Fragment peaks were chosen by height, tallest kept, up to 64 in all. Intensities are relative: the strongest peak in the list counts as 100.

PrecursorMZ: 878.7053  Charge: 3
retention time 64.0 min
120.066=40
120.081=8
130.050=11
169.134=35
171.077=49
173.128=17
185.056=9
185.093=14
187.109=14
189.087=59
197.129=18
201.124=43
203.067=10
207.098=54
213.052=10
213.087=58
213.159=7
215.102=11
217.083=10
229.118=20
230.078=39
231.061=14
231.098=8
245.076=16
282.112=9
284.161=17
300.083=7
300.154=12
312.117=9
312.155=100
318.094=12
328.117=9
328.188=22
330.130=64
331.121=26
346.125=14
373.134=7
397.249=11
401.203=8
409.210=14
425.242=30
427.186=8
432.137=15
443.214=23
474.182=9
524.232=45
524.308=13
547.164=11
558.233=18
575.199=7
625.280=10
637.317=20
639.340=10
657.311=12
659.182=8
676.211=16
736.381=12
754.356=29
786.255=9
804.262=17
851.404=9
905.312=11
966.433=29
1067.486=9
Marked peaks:
y1 +T	120.066
y2 +S	207.098
b2 +ND	230.078
b4 +SD	432.137
b5 +D	547.164
b6 +E	676.211
b7 +Q	804.262
b8 +T	905.312
y2-H2O	189.087
b2-NH3	213.052
b3-NH3	300.083
b6-NH3	659.182
b7-H2O	786.255
int(DPV)	312.155
int(DSD)	318.094
int(TED-H2O)	328.117
int(VDI)	328.188
int(VDD)	330.130
int(TED)	346.125
int(DEQ)	373.134
int(PDPV)	409.210
int(PVDI)	425.242
int(DPVD)	427.186
int(DIVD)	443.214
int(DEQT)	474.182
int(PVDIV)	524.308
int(PDPVDI)	637.317
int(PVDIVD)	639.340
Candidate: NDSDDEQTEDTPDPVDIVDDVLST
Confidence: high, 90%
PTMs: none
Error: -1.8 ppm
Explained intensity: 50%
Bonds covered: 8 of 23
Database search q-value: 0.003
Protein match: Uncharacterized protein (CNMCM8927_007681, A0AAN5YNG4)
Position in protein: 115-138
Measured neutral mass: 2633.094 Da
Cleavage: one end was not made by the enzyme
Order taken from the database: N1-D2, S3-D4, E9-L22

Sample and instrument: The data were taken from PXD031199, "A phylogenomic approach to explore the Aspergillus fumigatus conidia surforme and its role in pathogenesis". Digestion: trypsin. MS instrument: Q Exactive HF.